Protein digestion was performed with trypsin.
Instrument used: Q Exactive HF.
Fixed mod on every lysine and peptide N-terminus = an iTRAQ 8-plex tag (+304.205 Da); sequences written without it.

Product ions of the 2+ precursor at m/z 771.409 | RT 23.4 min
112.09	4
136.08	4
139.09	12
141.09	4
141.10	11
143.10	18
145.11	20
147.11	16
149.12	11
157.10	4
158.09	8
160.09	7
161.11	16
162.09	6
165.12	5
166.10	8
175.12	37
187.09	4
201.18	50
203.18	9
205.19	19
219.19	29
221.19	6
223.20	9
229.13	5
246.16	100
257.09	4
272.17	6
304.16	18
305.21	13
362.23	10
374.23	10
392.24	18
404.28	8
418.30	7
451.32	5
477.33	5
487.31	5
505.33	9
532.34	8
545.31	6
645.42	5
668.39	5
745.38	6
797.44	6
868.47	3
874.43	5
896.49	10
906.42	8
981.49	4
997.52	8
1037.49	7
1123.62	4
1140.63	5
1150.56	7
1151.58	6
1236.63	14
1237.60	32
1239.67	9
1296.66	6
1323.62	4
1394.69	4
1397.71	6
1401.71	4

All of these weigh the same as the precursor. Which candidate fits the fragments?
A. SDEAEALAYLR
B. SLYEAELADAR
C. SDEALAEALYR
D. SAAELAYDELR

Answer: B
The matched b and y ions number 3 for A, 14 for B, 3 for C and 3 for D.

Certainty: 99%
Labelled peaks: {"175.12": "y1 +R", "246.16": "y2 +A", "545.31": "y5 +LAD", "745.38": "y7 +AE", "874.43": "y8 +E", "1037.49": "y9 +Y", "1150.56": "y10 +L", "392.24": "b1 +S", "505.33": "b2 +L", "668.39": "b3 +Y", "797.44": "b4 +E", "868.47": "b5 +A", "997.52": "b6 +E", "1296.66": "b9 +LAD", "158.09": "y1-NH3", "229.13": "y2-NH3", "487.31": "b2-H2O", "477.33": "a2", "112.09": "immonium R-NH3", "136.08": "immonium Y", "305.21": "intact tag"}